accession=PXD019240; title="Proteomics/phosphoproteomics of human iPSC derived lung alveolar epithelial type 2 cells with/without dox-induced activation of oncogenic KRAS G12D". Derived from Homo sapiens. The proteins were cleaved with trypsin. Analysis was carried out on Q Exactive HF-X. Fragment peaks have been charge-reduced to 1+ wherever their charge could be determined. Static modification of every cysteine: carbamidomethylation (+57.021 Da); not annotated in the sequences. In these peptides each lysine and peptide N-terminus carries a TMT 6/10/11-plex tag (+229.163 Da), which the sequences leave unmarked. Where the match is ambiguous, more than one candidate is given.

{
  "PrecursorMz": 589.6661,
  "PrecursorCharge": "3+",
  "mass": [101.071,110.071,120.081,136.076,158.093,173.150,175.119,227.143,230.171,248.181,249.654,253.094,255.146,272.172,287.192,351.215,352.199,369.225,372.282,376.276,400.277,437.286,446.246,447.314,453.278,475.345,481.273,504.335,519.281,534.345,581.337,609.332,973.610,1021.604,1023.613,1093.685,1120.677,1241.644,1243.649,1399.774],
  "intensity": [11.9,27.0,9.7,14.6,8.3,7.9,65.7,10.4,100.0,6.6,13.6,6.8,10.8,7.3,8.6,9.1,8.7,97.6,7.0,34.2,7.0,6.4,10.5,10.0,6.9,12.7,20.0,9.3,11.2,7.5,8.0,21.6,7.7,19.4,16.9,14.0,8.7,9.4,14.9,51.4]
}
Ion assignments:
- 175.119: y1 +R
- 272.172: y2 +P
- 369.225: y3 +P
- 446.246: b2 +SE
- 973.610: b5 +IKG
- 1120.677: b6 +F
- 158.093: y1-NH3
- 255.146: y2-NH3
- 351.215: y3-H2O
- 352.199: y3-NH3
- 120.081: imm(F)
- 136.076: imm(Y)
- 230.171: intact tag
Possible identities: {"SEIKGFYDPPR": 0.99}
Calculated mass: 1765.9769 Da
Bonds covered: 6 of 10
Source protein: Heterogeneous nuclear ribonucleoprotein H3 (HNRNPH3, P31942)
Species: Homo sapiens
Order not fixed by the main ion series: S1-E2, I3-G5, Y7-D8